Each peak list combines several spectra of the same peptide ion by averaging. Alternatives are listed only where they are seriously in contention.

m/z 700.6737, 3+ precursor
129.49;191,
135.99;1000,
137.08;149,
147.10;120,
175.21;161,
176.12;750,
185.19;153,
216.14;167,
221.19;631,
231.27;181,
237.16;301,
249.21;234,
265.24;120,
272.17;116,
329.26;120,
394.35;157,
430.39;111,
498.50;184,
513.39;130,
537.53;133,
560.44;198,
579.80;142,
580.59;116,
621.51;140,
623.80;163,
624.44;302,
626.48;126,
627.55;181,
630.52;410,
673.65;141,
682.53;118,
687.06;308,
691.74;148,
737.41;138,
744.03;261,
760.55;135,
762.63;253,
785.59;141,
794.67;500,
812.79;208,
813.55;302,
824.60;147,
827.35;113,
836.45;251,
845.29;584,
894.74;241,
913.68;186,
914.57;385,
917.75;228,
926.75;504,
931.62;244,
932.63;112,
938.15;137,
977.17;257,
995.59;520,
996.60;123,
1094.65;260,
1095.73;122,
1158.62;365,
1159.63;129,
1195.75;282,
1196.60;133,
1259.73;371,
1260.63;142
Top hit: FTYTTNLTYGNSLSSM[Oxidation]RK
Confidence in the match: 99%
PTMs: oxidation on M16 | Molecular formula: C91H142N24O31S | Share of listed intensity explained: 56% | Order taken from the database: G10-N11, S14-R17
Peak annotations: {"immonium Y": 135.99, "y1": 147.10, "a2": 221.19, "b2-H2O": 231.27, "b2": 249.21, "b3-H2O": 394.35, "y9++": 498.50, "b4": 513.39, "y10++": 579.80, "y11-H2O++": 621.51, "y5": 624.44, "y11++": 630.52, "b12++": 682.53, "y12++": 687.06, "y6": 737.41, "y13++": 744.03, "y14-H2O++": 785.59, "y14++": 794.67, "y7": 824.60, "y15++": 845.29, "a8": 914.57, "y16++": 926.75, "y17++": 977.17, "y9": 995.59, "y9 13C": 996.60, "y10": 1158.62, "y10 13C": 1159.63, "y11": 1259.73, "y11 13C": 1260.63}

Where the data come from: Biological source: Zea mays. Which fragmentation method? HCD. Fragments were measured at unit resolution, so match them within 0.5 m/z.